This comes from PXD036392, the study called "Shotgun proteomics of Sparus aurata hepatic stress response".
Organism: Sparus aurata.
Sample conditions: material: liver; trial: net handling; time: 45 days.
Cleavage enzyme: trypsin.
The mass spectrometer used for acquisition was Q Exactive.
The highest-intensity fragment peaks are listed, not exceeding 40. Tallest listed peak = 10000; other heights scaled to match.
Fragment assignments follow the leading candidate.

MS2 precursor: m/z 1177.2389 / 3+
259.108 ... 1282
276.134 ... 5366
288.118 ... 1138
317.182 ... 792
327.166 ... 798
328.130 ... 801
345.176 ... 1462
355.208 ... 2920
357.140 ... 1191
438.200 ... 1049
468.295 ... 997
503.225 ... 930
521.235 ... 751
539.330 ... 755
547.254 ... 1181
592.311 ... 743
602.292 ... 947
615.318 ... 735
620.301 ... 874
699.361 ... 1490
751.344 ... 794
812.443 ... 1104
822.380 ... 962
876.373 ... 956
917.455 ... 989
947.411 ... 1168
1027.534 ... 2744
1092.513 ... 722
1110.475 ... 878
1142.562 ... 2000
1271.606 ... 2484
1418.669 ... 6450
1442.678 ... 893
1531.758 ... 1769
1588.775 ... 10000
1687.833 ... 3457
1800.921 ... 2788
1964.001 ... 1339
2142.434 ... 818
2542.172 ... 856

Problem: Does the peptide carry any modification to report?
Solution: Yes, namely carbamidomethylation on C27.

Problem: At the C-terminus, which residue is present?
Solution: Lysine (K)

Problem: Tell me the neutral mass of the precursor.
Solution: Neutral mass = 3 × (m/z − 1.00728) = 3528.695 Da.

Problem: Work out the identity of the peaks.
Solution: 355.21 is y3+ | 468.30 is y4+ | 539.33 is y5+ | 699.36 is y6+ | 812.44 is y7+ | 1027.53 is y9+ | 1142.56 is y10+ | 1271.61 is y11+ | 1418.67 is y12+ | 1531.76 is y13+ | 1588.78 is y14+ | 1687.83 is y15+ | 1800.92 is y16+ | 1964.00 is y17+ | 276.13 is b2+ | 521.24 is b5+ | 620.30 is b6+ | 751.34 is b7+ | 822.38 is b8+ | 259.11 is b2-NH3+ | 503.23 is b5-H2O+ | 602.29 is b6-H2O+ | 917.46 is b9-H2O+ | 592.31 is a6+ | 288.12 is internal SEA | 345.18 is internal SSAV

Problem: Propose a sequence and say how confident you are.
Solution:
1. FQSSAVMALQESSEAYLVGLFEDTNLC(cam)AIHAK (99%)

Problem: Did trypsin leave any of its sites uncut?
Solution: Missed cleavages: none.